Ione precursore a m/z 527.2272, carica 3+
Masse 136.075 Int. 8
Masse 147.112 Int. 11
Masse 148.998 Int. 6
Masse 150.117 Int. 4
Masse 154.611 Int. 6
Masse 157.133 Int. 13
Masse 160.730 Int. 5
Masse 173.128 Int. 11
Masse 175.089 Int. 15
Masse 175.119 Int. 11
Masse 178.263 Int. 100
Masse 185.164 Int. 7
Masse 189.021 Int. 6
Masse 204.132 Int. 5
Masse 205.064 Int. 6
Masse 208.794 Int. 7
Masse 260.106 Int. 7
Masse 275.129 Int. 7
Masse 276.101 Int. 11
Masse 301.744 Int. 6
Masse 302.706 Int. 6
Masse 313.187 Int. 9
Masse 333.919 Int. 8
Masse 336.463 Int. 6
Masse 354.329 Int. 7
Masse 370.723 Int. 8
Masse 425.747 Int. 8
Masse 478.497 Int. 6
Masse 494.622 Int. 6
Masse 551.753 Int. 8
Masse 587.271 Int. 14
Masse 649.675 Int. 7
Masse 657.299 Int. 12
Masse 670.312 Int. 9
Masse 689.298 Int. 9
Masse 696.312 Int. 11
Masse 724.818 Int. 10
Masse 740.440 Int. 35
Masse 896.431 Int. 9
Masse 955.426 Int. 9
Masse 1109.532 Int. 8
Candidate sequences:
  MAGM[Oxidation]AFDFENM[Oxidation]KR: high
Explained intensity: 23%
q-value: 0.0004
Protein match: Rab GDP dissociation inhibitor (GDI1, A0A2I3NBC2)
Location: 501-513
Measured neutral mass: 1578.660 Da
Stretches of unproven order: D7-K12
Labelled peaks: 175.089: a2; 175.119: y1; 260.106: b3; 551.753: y8++; 587.271: y9++; 657.299: y11-CH4SO++; 689.298: y11++; 724.818: y12++; 955.426: y7; 1109.532: y9-CH4SO

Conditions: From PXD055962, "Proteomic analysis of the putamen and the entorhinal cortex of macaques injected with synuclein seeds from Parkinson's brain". Putamen and entorhinal cortex patches lysed in RIPA; 5 µg protein short SDS-PAGE, in-gel trypsin digestion, peptide extraction; label-free LC-MS/MS on Orbitrap Fusion Lumos. The sample: organism: Papio (baboon). The digesting enzyme was trypsin. Spectra were acquired by HCD fragmentation; the instrument was Orbitrap Fusion Lumos.